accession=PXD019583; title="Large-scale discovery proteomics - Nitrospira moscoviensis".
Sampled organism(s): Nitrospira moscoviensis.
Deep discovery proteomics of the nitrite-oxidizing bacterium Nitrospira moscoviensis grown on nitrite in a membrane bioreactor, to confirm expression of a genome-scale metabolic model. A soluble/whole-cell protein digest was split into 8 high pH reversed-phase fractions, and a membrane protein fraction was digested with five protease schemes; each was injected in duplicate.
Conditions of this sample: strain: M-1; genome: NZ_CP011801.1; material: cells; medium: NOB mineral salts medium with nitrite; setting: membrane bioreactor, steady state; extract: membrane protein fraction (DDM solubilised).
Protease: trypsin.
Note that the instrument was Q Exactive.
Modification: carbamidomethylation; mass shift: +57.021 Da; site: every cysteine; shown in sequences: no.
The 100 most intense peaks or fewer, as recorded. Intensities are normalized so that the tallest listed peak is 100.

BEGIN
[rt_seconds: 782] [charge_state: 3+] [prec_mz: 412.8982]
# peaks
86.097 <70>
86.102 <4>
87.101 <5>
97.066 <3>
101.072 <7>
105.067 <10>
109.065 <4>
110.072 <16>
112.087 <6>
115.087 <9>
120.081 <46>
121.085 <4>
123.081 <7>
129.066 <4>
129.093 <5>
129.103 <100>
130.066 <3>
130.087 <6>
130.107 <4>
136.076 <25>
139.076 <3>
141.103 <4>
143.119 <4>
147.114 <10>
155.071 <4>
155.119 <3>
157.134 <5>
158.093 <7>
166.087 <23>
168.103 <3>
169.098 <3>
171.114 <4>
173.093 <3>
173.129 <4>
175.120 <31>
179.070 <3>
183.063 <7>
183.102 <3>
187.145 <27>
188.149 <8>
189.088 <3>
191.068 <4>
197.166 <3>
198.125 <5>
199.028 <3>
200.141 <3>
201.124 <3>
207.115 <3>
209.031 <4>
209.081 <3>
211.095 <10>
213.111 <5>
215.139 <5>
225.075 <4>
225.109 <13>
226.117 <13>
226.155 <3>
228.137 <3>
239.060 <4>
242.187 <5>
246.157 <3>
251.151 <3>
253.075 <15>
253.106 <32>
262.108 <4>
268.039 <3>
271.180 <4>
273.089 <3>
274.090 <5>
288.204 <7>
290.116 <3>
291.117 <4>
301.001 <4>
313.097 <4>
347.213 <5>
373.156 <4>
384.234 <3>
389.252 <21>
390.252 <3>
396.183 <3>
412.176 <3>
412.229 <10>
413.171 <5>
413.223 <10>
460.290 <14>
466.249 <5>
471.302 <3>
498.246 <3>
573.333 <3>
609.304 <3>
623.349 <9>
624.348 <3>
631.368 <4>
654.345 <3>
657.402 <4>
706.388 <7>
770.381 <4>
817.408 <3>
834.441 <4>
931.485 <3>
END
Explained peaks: 86.097 [imm. L/I] | 87.101 [imm. L/I 13C] | 101.072 [imm. Q] | 112.087 [imm. R-NH3] | 136.076 [imm. Y] | 158.093 [y1-NH3] | 175.120 [y1] | 242.187 [b2] | 271.180 [y2-NH3] | 288.204 [y2] | 373.156 [int. PQM(ox)] | 389.252 [y3] | 390.252 [y3 13C] | 460.290 [y4] | 498.246 [y8^2] | 623.349 [y5] | 624.348 [y5 13C] | 706.388 [y6-CH4SO] | 770.381 [y6] | 931.485 [b8-H2O]
Proposed sequence: LKPQM(ox)YATIR
Probability: 99%
Mods: oxidation on M5 | Calculated mass: 1235.6696 Da | Mass error: +2.5 ppm | Share of listed intensity explained: 29% | Cleavages seen: 7 of 9 | Protein: Putative Heavy metal efflux system, membrane fusion protein (NITMOv2_2615, A0A0K2GDK0) | Location: 354-363 | Species: Nitrospira moscoviensis | Order taken from the database: L1-K2, P3-Q4